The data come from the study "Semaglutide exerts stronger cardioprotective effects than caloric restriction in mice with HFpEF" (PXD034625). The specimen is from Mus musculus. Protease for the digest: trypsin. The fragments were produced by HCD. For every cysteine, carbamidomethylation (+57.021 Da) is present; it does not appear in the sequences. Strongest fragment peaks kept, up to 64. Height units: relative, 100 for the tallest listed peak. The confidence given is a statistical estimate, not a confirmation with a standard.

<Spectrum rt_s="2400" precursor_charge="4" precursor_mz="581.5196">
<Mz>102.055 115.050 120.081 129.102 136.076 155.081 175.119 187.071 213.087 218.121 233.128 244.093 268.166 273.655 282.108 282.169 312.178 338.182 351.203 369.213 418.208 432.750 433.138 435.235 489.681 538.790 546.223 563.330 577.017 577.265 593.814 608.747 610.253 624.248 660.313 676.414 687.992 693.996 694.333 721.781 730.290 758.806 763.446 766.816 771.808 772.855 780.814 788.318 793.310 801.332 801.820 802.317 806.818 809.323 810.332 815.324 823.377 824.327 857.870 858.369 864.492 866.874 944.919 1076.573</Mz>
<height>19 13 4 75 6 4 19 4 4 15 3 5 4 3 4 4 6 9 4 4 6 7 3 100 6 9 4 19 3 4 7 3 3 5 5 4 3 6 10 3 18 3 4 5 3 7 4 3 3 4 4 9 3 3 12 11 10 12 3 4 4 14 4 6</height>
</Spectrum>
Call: GGETSEMYLIQPDTSIKPYR, carrying a calcium ion in place of two protons (+37.947 Da) at an undetermined site
Conf.: probable, 90%
Precursor neutral mass: 2322.049 Da
Matched peaks: 102.055 (immonium E); 115.050 (b2); 136.076 (immonium Y); 175.119 (y1); 187.071 (internal GE); 213.087 (internal PD); 218.121 (y3^2+); 244.093 (b3); 273.655 (y4-17^2+); 282.169 (y4^2+); 338.182 (y2); 418.208 (y3-17); 432.750 (y7^2+); 435.235 (y3); 538.790 (y9^2+); 563.330 (y4); 577.017 (precursor-18^4+); 577.265 (precursor-17^4+); 593.814 (y10-18^2+); 660.313 (y16^3+); 676.414 (y5); 693.996 (y17^3+); 694.333 (y17^3+ M+1); 763.446 (y6); 864.492 (y7); 944.919 (b17^2+); 1076.573 (y9)